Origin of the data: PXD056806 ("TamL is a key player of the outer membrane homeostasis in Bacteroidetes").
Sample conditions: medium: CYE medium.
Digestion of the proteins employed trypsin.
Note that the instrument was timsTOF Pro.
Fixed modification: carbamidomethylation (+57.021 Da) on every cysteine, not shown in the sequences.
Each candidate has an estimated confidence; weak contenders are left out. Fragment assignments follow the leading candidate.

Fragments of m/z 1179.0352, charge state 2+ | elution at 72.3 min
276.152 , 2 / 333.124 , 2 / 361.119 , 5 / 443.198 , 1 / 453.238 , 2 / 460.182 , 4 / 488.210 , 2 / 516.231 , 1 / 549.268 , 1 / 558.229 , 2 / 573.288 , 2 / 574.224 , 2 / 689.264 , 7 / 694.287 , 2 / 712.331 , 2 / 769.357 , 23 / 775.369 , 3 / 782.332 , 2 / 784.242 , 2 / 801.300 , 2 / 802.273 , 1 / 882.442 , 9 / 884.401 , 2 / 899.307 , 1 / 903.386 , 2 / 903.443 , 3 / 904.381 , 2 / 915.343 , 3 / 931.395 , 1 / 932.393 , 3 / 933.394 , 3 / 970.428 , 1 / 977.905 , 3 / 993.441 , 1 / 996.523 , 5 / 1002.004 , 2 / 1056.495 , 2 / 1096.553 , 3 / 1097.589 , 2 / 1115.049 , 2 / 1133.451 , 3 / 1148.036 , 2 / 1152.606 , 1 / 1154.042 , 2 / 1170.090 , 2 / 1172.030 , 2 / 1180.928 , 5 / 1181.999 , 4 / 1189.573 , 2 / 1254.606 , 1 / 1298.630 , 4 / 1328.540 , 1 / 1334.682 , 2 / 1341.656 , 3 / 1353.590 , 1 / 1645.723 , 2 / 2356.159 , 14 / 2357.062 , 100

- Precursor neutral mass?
  In daltons, 2356.056, from (m/z − 1.00728) × 2.

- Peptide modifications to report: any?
  No modifications to list.

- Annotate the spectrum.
  276.152: y2, 333.124: a3, 361.119: b3, 460.182: b4, 549.268: y4, 574.224: b5, 689.264: b6, 712.331: y5, 769.357: y6, 882.442: y7, 903.386: a8, 931.395: b8, 1096.553: y9, 1133.451: b10, 1645.723: b15, 2357.062: parent

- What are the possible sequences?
  #1 MDNVNDEISDQTLLGYCIEK [99%]